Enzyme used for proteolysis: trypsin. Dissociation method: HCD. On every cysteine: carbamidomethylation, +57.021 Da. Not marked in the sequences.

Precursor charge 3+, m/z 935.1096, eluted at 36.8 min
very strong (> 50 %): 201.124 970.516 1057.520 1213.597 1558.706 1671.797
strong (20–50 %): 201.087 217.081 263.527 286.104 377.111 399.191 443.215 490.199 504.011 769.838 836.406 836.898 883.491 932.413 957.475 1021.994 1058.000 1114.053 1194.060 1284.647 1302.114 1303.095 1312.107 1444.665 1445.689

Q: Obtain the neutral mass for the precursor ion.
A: Subtract 1.00728 from the m/z and multiply the result by 3: 2802.307 Da.

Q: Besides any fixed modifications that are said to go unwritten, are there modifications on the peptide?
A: Nope.

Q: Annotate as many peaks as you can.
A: internal AE at 201.09 | b2 at 201.12 | internal SE at 217.08 | internal SEC at 377.11 | b4-H2O at 399.19 | internal LAEE at 443.22 | internal ISEC at 490.20 | y15++ at 836.41 | y8 at 883.49 | y17++ at 957.48 | y9 at 970.52 | y18++ at 1021.99 | y19++ at 1057.52 | y20++ at 1114.05 | y21++ at 1194.06 | y11 at 1213.60 | y12 at 1284.65 | y23++ at 1302.11 | y13 at 1444.67 | y14 at 1558.71 | y15 at 1671.80

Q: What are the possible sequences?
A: SISECLAEEIINCANESSSSYAIKK
Assignment confidence: very high

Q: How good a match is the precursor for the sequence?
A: Calculation gives m/z 935.1090, hence an error of +0.6 ppm.

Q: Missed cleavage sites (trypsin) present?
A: Count: 1. Location: after K24.

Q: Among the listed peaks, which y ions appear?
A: y8, y9, y11, y12, y13, y14, y15, y17, y18, y19, y20, y21 and y23.

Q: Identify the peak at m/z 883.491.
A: m/z 883.491 is assigned as y8, that is, the last 8 residues (SSSYAIKK), charge 1+.